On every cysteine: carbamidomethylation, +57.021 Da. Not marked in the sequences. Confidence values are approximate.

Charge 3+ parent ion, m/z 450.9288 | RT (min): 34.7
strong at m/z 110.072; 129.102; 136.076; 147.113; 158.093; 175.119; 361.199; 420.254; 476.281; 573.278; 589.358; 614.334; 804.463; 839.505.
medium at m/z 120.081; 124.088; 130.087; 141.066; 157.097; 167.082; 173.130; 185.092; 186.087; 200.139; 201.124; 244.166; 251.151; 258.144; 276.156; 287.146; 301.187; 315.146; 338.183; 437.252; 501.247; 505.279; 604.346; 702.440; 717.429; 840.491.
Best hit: NANLVHIISLEK [very strong, 99%]
Molecular formula: C60H103N17O18; Monoisotopic mass: 1349.7667 Da; Explained intensity: 31%; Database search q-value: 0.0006; From protein: Dolichyl-diphosphooligosaccharide--protein glycosyltransferase subunit 1 (BJF96_g1962, A0A2J8E4Q9); Position in protein: 40-51; Organism: Verticillium dahliae; Measured neutral mass: 1349.765 Da
Labelled peaks:
  110.072 immonium H
  129.102 y1-H2O
  130.087 y1-NH3
  147.113 y1
  158.093 a2
  186.087 b2
  258.144 y2-H2O
  276.156 y2
  420.254 y7^2+
  589.358 y5
  702.440 y6
  839.505 y7

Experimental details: This sample is of Verticillium dahliae JR2 origin. The sample: strain: JR2; material: vegetative mycelium; medium: potato dextrose medium; time: 72 h growth; extract: GFP-Trap affinity pull-down eluate. Cleaved with trypsin. Tandem mass spectra were obtained on Q Exactive HF by means of HCD fragmentation.